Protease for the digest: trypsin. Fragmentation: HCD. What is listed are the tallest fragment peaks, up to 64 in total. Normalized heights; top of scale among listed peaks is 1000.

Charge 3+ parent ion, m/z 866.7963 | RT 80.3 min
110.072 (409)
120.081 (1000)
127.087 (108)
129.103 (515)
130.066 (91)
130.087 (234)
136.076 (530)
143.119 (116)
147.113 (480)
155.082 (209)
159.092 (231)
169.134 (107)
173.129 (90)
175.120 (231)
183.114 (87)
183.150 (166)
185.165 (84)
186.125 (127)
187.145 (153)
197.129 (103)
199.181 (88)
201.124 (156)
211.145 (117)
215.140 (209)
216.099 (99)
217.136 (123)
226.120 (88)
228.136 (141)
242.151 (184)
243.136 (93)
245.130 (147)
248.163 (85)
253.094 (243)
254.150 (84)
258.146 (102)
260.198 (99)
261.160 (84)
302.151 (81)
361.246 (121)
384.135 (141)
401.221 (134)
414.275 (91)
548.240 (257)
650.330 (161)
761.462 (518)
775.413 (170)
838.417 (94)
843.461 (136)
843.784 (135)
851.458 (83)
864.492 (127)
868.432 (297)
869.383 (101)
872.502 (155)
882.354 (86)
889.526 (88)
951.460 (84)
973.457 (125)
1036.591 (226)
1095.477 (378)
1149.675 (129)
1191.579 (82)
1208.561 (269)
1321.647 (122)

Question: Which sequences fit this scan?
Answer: NVGHEISENDLLQLFQPFGVITK (confidence 90%)

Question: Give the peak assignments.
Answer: imm. H = 110.072 | imm. F = 120.081 | y1-H2O = 129.103 | y1-NH3 = 130.087 | y1 = 147.113 | int. IS-CO = 173.129 | int. IS-H2O = 183.114 | a2 = 186.125 | int. IT-CO = 187.145 | int. IT-H2O = 197.129 | int. IS = 201.124 | int. IT = 215.140 | int. PF-CO = 217.136 | int. QP = 226.120 | int. LQ = 242.151 | int. EI = 243.136 | int. PF = 245.130 | y2 = 248.163 | int. LF = 261.160 | int. PFG = 302.151 | y3 = 361.246 | int. PFGV = 401.221 | b10^2 = 548.240 | b6 = 650.330 | y7 = 761.462 | y8-NH3 = 872.502 | y8 = 889.526 | y9 = 1036.591 | b10 = 1095.477 | y10 = 1149.675 | b11 = 1208.561 | b12 = 1321.647

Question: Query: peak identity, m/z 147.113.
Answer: The m/z 147.113 peak is y1, meaning the last residue (K), charge 1+.

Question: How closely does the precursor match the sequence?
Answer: Using the theoretical m/z of 866.7903, one obtains an error of +7.0 ppm.

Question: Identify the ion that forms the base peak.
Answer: m/z 120.081 is assigned as imm. F, that is, the immonium ion of phenylalanine.

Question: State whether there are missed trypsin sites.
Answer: Missed sites: 0.